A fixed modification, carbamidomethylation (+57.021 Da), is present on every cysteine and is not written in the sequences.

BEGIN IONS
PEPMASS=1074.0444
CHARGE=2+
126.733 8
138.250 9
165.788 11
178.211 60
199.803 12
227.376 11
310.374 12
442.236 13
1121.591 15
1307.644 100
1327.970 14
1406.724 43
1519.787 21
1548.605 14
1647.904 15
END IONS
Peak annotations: y11 at 1121.591 | y13 at 1307.644 | y14 at 1406.724 | y15 at 1519.787
Call: EEAGIQLVDASDAATVITTSR
Estimated confidence: weak

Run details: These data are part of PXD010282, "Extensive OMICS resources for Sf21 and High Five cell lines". The study covers Spodoptera frugiperda and Trichoplusia ni. Recorded for this sample: strain: High Five; material: cells; extract: tryptic peptides, high pH reversed-phase prefractionated; method: MaxQuant Andromeda peak list, HCD FTMS. Peptides were produced with trypsin as the protease. Fragment m/z values are singly charged equivalents where a charge could be assigned, and as recorded otherwise.